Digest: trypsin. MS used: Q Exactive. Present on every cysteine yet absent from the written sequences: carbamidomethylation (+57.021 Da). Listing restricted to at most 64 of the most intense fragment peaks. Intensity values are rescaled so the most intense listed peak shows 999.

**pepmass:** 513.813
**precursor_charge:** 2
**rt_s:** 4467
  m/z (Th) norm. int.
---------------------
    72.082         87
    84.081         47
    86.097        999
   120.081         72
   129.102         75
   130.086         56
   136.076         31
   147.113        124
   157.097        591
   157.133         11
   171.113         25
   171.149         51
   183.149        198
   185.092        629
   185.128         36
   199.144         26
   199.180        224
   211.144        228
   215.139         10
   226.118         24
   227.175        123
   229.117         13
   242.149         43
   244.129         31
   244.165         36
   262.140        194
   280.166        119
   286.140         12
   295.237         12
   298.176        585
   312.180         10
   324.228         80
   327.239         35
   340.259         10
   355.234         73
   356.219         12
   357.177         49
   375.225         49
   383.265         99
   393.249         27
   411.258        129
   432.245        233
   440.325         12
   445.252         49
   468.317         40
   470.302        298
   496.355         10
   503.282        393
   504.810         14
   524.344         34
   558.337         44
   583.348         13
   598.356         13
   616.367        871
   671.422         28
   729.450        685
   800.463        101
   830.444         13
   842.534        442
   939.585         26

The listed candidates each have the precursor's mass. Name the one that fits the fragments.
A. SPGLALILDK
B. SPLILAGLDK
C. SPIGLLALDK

Candidate B: SPLILAGLDK. Series b and y, matched ions: 7 for A, 14 for B and 9 for C.

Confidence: very high
Assignments: y1 = 147.11 | y2 = 262.14 | y3 = 375.23 | y4 = 432.25 | y5 = 503.28 | y6 = 616.37 | y7 = 729.45 | y8 = 842.53 | y9 = 939.59 | y9^2 = 470.30 | b2 = 185.09 | b3 = 298.18 | b4 = 411.26 | b5 = 524.34 | y1-H2O = 129.10 | y1-NH3 = 130.09 | y2-H2O = 244.13 | y6-H2O = 598.36 | y7-H2O^2 = 356.22 | b3-H2O = 280.17 | b4-H2O = 393.25 | a2 = 157.10 | a4 = 383.27 | prec-H2O^2 = 504.81 | internal-LA-CO = 157.13 | internal-GL = 171.11 | internal-PL-CO = 183.15 | internal-LA = 185.13 | internal-PL = 211.14 | internal-LD = 229.12 | internal-LAG = 242.15 | internal-GLD = 286.14 | internal-PLI = 324.23 | internal-LIL = 340.26 | internal-ILAG = 355.23 | internal-AGLD = 357.18 | imm. K-NH3 = 84.08 | imm. L/I = 86.10
Likely co-fragmented peptide: ILELLAQAR (2+), giving b2 = 227.18 | y4 = 445.25 | y5 = 558.34 | y6 = 671.42 | y7 = 800.46